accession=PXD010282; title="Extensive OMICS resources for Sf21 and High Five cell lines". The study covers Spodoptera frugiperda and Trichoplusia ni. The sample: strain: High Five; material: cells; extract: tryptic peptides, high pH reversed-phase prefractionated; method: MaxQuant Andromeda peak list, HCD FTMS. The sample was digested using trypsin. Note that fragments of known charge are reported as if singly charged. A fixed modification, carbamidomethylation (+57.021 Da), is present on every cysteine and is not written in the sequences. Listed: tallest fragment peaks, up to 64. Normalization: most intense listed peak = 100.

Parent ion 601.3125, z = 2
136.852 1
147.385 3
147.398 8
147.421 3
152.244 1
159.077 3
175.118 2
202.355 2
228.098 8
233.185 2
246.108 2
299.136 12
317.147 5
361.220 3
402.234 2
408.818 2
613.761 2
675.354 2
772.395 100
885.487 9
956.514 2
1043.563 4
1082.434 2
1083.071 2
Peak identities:
772.395  y7
299.136  b4-H2O
885.487  y8
228.098  b3-H2O
317.147  b4
1043.563  y10
159.077  b2
361.220  y3
246.108  b3
175.118  y1
675.354  y6
956.514  y9
Best match: SASALPAQDSVR [0.99]
Modified residues: none | Formula: C49H84N16O19 | Error: +0.5 ppm | Backbone bonds with an ion: 7 of 11 | Source protein: Ribosome-binding protein 1-like isoform X1 (LOC113504836, A0A7E5WSG9) | Neutral mass: 1200.610 Da